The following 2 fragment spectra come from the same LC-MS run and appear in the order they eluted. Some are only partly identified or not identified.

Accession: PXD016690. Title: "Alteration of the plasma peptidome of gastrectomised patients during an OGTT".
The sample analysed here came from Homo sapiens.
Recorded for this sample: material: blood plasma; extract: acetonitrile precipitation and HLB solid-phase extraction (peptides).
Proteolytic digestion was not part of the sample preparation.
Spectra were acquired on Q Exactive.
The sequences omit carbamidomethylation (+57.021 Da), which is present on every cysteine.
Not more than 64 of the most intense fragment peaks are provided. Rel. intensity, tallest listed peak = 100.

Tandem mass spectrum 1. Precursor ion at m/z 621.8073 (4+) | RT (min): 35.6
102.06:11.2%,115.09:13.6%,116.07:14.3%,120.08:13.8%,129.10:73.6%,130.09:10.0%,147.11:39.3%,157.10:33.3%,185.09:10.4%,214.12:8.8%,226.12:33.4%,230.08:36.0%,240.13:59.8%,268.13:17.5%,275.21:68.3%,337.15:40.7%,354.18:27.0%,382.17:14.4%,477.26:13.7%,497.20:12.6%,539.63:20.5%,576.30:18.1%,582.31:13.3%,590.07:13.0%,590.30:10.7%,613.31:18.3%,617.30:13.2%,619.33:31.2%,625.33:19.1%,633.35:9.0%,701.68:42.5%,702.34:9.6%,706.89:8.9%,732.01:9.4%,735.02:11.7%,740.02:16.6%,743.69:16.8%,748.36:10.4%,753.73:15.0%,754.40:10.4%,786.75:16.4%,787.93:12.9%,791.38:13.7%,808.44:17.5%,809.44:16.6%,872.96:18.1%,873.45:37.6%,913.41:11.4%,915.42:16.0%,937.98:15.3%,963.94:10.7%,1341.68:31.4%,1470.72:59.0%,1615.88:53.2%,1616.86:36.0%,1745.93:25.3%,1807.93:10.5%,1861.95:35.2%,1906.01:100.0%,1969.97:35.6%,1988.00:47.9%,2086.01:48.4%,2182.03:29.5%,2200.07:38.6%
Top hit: [Gln->pyro-Glu]-QGVNDNEEGFFSARGHRPLDKK
Estimated probability: 0.90
Peak identities: 102.06 = Imm-E, 120.08 = Imm-F, 129.10 = y1-H2O, 130.09 = y1-NH3, 147.11 = y1, 240.13 = a3, 268.13 = b3, 275.21 = y2, 354.18 = a4, 382.17 = b4, 497.20 = b5, 582.31 = y15 3+, 617.30 = prec-H2O 4+, 625.33 = y16 3+, 701.68 = y18 3+, 808.44 = y14 2+, 872.96 = y15 2+, 1615.88 = y14, 1988.00 = y17, 2086.01 = y18-NH3, 2200.07 = y19-NH3

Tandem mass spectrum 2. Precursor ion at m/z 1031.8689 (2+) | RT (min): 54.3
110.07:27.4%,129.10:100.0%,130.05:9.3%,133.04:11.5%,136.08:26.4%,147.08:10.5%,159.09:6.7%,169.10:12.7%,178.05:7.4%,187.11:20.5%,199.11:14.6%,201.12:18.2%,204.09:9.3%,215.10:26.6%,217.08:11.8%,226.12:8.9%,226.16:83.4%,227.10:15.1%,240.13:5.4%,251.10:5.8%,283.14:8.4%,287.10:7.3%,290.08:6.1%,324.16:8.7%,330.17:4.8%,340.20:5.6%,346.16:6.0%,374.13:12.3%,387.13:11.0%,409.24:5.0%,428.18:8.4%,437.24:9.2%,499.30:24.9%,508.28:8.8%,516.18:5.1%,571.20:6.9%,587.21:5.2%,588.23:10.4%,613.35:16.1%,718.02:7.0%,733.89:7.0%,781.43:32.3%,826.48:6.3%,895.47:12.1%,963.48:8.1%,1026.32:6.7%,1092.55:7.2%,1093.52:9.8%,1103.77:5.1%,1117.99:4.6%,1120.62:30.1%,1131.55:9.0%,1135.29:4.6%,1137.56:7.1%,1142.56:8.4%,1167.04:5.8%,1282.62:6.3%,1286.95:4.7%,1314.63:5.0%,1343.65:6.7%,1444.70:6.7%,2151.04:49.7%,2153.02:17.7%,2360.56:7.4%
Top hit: no confident match